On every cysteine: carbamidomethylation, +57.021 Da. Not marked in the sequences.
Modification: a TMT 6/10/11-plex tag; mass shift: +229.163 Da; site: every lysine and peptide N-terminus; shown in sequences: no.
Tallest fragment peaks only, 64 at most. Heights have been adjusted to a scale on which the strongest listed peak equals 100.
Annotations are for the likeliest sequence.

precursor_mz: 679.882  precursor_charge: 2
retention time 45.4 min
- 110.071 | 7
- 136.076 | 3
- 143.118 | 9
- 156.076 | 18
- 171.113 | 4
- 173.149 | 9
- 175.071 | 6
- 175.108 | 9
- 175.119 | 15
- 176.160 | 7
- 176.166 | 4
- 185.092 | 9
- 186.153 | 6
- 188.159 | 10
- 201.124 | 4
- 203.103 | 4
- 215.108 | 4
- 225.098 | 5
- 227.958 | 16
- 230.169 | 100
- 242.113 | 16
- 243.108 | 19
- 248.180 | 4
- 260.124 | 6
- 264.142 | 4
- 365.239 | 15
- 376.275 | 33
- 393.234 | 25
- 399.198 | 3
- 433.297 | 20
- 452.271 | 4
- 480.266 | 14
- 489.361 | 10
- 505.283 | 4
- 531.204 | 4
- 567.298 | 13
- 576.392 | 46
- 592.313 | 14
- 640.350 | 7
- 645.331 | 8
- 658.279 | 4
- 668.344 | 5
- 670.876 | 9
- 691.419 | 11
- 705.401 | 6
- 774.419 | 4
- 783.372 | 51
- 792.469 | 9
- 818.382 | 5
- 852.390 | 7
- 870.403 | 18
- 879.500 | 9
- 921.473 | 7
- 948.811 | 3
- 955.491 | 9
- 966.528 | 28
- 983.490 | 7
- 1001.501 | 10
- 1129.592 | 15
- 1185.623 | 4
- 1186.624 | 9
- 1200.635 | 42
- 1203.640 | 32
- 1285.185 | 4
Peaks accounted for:
m/z 136.076: immonium Y
m/z 230.169: intact tag
m/z 365.239: a1+
m/z 376.275: y1+
m/z 393.234: b1+
m/z 452.271: a2+
m/z 480.266: b2+
m/z 489.361: y2+
m/z 567.298: b3+
m/z 576.392: y3+
m/z 640.350: a4+
m/z 668.344: b4+
m/z 670.876: precursor-H2O++
m/z 691.419: y4+
m/z 783.372: b5+
m/z 792.469: y5+
m/z 852.390: b6-H2O+
m/z 870.403: b6+
m/z 879.500: y6+
m/z 955.491: a7+
m/z 966.528: y7+
m/z 983.490: b7+
Candidate: YSSTDSLK, almost certain
Modifications: only the fixed ones | Formula: C54[13C]8H101N11[15N]2O20 | Share of listed intensity explained: 53% | Backbone bonds with an ion: 7 of 7 | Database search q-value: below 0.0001 | Neutral mass: 1357.749 Da

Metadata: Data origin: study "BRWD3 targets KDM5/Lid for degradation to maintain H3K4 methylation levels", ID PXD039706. Organism: Drosophila melanogaster. Recorded for this sample: material: embryos; time: 18-24 h after egg laying; extract: anti-HA immunoprecipitation; mixed conditions: BRWD3-HA IP and Oregon-R control IP, 3 replicates each. The digest was prepared with trypsin. Precursors were fragmented using HCD; instrument: Orbitrap Fusion.